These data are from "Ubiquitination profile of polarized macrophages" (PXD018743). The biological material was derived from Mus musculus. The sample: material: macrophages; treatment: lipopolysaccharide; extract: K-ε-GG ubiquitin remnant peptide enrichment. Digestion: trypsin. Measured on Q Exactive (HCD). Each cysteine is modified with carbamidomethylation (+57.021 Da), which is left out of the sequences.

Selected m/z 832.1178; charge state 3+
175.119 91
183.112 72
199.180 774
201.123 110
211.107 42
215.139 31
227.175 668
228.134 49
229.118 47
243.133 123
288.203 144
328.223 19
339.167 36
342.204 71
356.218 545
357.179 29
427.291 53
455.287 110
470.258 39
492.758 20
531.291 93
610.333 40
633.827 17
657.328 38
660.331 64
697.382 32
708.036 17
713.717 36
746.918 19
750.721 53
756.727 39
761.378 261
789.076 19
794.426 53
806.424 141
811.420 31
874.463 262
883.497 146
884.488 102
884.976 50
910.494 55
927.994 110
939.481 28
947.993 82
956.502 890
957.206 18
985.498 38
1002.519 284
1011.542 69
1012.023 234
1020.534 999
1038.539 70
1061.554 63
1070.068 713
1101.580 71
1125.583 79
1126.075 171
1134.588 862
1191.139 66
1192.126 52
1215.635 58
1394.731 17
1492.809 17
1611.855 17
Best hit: LLEVQGSRPGK(+114.04)NVQLTENEIR, 99%
Mods: a diglycine remnant of ubiquitin on K11
Formula: C105H180N34O36
Theoretical neutral mass: 2493.3299 Da
Error: +0.7 ppm
Share of listed intensity explained: 93%
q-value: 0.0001
Protein: Serine/threonine-protein phosphatase PP1-alpha catalytic subunit (Ppp1ca, P62137)
Residues: 16-36
Order not shown by the fragments: S7-R8, P9-K11, N18-E19
Peak annotations: 175.119 -> y1, 288.203 -> y2, 531.291 -> y4, 660.331 -> y5, 761.378 -> y6, 874.463 -> y7, 1002.519 -> y8, 1101.580 -> y9, 1215.635 -> y10, 1611.855 -> y13, 806.424 -> y13^2+, 927.994 -> y15^2+, 956.502 -> y16^2+, 1020.534 -> y17^2+, 1070.068 -> y18^2+, 713.717 -> y18^3+, 1134.588 -> y19^2+, 756.727 -> y19^3+, 1191.139 -> y20^2+, 794.426 -> y20^3+, 227.175 -> b2, 356.218 -> b3, 455.287 -> b4, 883.497 -> b8, 697.382 -> b12^2+, 1492.809 -> b13, 746.918 -> b13^2+, 985.498 -> y8-NH3, 492.758 -> y8-H2O^2+, 947.993 -> y16-NH3^2+, 1012.023 -> y17-NH3^2+, 1061.554 -> y18-NH3^2+, 1125.583 -> y19-H2O^2+, 1126.075 -> y19-NH3^2+, 199.180 -> a2, 328.223 -> a3, 427.291 -> a4, 201.123 -> internal EV-CO, 211.107 -> internal EV-H2O, 215.139 -> internal LT, 228.134 -> internal VQ, 229.118 -> internal EV, 243.133 -> internal LE, 339.167 -> internal EVQ-H2O, 342.204 -> internal LEV, 357.179 -> internal EVQ, 470.258 -> internal LEVQ, 610.333 -> internal PGK(+114.04)NV